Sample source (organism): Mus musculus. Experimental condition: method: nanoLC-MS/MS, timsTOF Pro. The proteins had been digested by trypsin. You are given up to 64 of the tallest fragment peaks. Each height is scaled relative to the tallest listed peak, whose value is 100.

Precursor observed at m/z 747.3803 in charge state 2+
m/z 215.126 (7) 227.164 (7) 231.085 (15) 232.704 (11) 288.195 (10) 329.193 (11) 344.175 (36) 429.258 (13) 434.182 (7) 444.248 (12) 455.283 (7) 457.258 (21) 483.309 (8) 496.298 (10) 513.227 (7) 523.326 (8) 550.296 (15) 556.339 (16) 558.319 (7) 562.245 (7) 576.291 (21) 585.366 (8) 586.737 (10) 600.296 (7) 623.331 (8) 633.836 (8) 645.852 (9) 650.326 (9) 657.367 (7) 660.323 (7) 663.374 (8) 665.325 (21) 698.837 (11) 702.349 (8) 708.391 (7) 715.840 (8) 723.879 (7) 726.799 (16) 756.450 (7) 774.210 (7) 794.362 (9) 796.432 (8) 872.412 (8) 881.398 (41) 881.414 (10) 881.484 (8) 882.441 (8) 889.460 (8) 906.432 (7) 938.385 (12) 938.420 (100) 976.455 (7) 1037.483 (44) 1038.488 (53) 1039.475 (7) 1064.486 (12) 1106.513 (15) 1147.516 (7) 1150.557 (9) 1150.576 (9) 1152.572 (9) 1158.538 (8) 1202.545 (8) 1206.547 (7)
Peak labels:
| m/z | ion |
|---|---|
| 550.30 | y4 |
| 665.33 | y5 +D |
| 794.36 | y6 +E |
| 881.40 | y7 +S |
| 938.42 | y8 +G |
| 1037.48 | y9 +V |
| 1150.58 | y10 +L |
| 344.18 | b3 +TEL |
| 457.26 | b4 +L |
| 556.34 | b5 +V |
| 1206.55 | b11 |
| 623.33 | y11-H2O(2+) |
| 455.28 | internal-ELLV |
| 1038.49 | y9 M+1 |
Possible identities:
- TELLVGSEDFDIR	firm, 99%
Modified residues: none
Molecular formula: C65H104N16O24
Calculated monoisotopic mass: 1492.7409 Da
Precursor mass error: +3.4 ppm
Intensity explained: 46%
Backbone bonds with an ion: 8 of 12
Protein's organism: Mus musculus
Observed mass: 1492.746 Da
Order not fixed by the main ion series: T1-L3, F10-D11, I12-R13